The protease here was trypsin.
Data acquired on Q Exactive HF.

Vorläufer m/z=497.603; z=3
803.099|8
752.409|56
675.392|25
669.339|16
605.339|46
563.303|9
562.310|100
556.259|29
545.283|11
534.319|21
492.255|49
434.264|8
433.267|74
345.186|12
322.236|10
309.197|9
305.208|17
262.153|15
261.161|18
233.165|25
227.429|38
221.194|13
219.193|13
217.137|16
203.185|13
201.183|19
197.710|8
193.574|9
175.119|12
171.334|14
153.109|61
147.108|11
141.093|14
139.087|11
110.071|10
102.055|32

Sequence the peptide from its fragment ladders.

At charge 3+, a precursor m/z of 497.603 gives a neutral mass of 1489.787 Da.

In the y series, reading runs from the C-terminus and begins at water plus a proton (19.018):
y1 175.119: +156.101 = R
y2 262.153: +87.034 = S
y4 556.259: +294.106 = a gap that could be F + M(+15.99), or M + Y
y5 669.339: +113.080 = L/I
Remainder from the last y ion to MH+: 821.46 = an open gap

b ions in order from the N-terminus, measured from a proton (1.007):
b1 433.267: +432.260 = Q with the terminal +304.21
b2 562.310: +129.043 = E
b3 675.392: +113.082 = L/I

Across the two ladders, b 675.392 to the complement of y 669.339: 147.07 = F

These singly charged ions give only part of the sequence: (+304.21)-QELFL[294.106]SR. Read L as L or I.

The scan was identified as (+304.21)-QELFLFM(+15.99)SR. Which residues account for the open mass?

FM(+15.99) weighs 294.104, for the gap of 294.106.
Total: 1489.791 Da calculated, 1489.787 Da from the precursor.

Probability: 0.99
What each peak is:
b2: 562.310
b1: 433.267
y6-CH4SO: 752.409
y4-CH4SO: 492.255
y5-CH4SO: 605.339
imm(E): 102.055
y4: 556.259
b3: 675.392
a2: 534.319
y5: 669.339
y2: 262.153
y1: 175.119
y3-CH4SO: 345.186
b2-NH3: 545.283